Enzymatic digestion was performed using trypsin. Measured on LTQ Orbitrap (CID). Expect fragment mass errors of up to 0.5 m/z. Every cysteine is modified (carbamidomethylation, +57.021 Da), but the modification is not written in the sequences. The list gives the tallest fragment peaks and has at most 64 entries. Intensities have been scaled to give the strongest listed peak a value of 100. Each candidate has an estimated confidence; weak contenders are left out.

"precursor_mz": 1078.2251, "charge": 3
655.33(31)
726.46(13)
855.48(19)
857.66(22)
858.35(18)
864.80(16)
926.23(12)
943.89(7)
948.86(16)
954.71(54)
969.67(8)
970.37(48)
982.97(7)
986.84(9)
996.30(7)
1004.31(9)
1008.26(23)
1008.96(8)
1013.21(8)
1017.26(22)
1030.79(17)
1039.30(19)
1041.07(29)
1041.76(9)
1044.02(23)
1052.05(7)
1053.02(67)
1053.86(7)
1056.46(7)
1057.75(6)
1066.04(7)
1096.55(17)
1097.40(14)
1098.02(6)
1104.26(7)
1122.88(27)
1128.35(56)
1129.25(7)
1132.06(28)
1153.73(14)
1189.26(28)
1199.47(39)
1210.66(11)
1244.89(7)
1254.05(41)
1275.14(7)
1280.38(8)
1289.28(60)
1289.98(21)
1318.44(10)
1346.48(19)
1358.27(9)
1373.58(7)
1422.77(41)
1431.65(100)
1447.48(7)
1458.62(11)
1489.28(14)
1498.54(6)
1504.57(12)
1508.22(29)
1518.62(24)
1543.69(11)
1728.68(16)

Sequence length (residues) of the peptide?
Length: 32 residues.

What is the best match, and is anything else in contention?
AALDPESELLNDHLPIGTFASADEAPAVAVAK (confidence 99%)

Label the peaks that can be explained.
655.33: y7
726.46: y8
855.48: y9
857.66: y18++
864.80: b16++
926.23: b9
943.89: b18++
954.71: y28+++
970.37: y10
982.97: y20++
1017.26: b19++
1030.79: y30+++
1039.30: b10
1044.02: b20-H2O++
1053.02: b20++
1096.55: b21++
1098.02: y22++
1122.88: b22-H2O++
1128.35: y12
1129.25: y12 M+1
1132.06: b22++
1189.26: b23++
1199.47: y13
1210.66: y24++
1244.89: b24-H2O++
1254.05: b24++
1275.14: y25++
1289.28: b25++
1318.44: y26++
1346.48: y14
1373.58: b27++
1422.77: b28++ or y28-H2O++
1431.65: y28++
1447.48: y15
1458.62: b29++
1489.28: y29++
1504.57: y16
1508.22: b30++
1518.62: b14
1543.69: b31++
1728.68: b16

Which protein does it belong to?
Carbon starvation protein CstA (C8U37_12813, A0A2T5I9I1), residues 470 to 501.

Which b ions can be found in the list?
b9, b10, b14, b16, b18, b19, b20, b21, b22, b23, b24, b25, b27, b29, b30 and b31.

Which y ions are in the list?
y7, y8, y9, y10, y12, y13, y14, y15, y16, y18, y20, y22, y24, y25, y26, y28, y29 and y30.

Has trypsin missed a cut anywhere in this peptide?
No, none.